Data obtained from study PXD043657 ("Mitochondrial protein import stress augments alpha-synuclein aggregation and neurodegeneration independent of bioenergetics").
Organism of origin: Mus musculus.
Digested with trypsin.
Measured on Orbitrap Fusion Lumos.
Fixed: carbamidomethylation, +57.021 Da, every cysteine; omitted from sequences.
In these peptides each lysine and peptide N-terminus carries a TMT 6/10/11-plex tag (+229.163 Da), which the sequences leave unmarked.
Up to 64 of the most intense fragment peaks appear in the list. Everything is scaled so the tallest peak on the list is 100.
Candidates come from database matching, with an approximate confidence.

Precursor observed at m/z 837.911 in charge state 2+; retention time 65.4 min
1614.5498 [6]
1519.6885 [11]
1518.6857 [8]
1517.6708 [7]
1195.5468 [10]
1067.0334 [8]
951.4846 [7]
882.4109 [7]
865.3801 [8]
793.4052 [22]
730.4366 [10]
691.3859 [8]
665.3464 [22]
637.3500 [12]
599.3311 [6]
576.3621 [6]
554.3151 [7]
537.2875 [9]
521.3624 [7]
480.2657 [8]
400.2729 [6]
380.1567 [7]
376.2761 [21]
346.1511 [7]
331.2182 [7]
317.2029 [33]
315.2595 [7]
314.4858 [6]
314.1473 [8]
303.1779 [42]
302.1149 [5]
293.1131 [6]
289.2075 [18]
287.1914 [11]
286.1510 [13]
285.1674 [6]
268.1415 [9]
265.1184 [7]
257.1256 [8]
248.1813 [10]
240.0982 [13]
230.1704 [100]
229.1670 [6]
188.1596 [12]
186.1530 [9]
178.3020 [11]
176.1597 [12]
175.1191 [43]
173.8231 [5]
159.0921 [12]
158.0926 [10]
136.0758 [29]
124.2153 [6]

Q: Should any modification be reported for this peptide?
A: No modification to report.

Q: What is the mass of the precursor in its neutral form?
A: 1673.807 Da, found by subtracting 1.00728 from the m/z and multiplying the difference by 2.

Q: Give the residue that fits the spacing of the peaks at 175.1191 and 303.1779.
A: Gap 128.0588: glutamine (Q), residue mass 128.0586.

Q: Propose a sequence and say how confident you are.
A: SYGQQWTYEQR (0.99)

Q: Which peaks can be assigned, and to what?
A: 175.1191 y1 | 303.1779 y2 | 882.4109 y6 | 1195.5468 y9 | 317.2029 b1 | 480.2657 b2 | 537.2875 b3 | 665.3464 b4 | 793.4052 b5 | 158.0926 y1-NH3 | 285.1674 y2-H2O | 286.1510 y2-NH3 | 865.3801 y6-NH3 | 289.2075 a1 | 637.3500 a4 | 257.1256 int. QQ | 265.1184 int. TY | 293.1131 int. YE | 314.1473 int. GQQ | 136.0758 immonium Y | 159.0921 immonium W | 230.1704 intact tag

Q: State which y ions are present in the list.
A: y1, y2, y6 and y9.

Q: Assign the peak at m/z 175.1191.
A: The peak at m/z 175.1191 belongs to y1, i.e. the last residue (R), charge 1+.

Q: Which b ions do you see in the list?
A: b1, b2, b3, b4 and b5.

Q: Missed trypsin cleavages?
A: No missed cleavages.